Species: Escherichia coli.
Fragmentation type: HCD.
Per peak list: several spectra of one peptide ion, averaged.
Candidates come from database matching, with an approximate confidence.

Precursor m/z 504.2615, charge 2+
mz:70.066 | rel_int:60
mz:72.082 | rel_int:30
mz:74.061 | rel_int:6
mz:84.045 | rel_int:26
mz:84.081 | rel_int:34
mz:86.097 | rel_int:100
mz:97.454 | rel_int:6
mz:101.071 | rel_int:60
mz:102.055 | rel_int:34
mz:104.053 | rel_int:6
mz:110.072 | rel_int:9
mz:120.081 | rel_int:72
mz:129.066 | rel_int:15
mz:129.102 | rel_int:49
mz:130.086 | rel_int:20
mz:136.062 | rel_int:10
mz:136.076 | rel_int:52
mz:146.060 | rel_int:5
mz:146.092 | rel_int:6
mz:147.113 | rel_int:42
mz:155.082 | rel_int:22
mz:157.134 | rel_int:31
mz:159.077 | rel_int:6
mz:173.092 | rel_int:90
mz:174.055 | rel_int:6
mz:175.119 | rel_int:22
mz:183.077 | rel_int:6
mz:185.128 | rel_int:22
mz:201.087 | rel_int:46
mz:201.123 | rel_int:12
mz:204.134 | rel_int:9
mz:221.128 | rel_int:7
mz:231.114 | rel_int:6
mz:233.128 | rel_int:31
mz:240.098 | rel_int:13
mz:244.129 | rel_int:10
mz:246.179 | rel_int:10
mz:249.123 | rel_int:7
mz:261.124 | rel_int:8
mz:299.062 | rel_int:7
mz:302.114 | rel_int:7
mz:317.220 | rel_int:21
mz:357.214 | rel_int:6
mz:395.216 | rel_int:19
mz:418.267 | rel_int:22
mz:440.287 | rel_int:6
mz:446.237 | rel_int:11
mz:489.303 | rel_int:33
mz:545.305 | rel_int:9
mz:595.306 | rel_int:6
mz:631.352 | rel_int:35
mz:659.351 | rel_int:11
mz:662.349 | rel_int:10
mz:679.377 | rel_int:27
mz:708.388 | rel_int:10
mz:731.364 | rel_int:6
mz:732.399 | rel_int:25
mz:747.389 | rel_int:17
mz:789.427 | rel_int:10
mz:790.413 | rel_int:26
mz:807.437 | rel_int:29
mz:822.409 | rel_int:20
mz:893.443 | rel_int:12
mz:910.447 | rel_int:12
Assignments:
y1	147.113
y3	317.220
y4	418.267
y5	489.303
y6	679.377
y7	807.437
b2	201.087
y1-H2O	129.102
y1-NH3	130.086
y4-NH3²⁺	201.123
y6-NH3	662.349
y7-H2O	789.427
y7-NH3	790.413
y7-H2O²⁺	395.216
b2-H2O	183.077
a2	173.092
imm T	74.061
imm E-H2O	84.045
imm K-NH3	84.081
imm L/I	86.097
imm Q	101.071
imm E	102.055
Plausible peptides:
#1 AEQW(+3.99)ATGLK	99%
PTMs: oxidation to kynurenine on W4
Elemental formula: C44H70N12O15
Bonds covered: 6 of 8
Protein: Outer membrane porin F (ompF, P02931)
Order taken from the database: A1-E2, G7-L8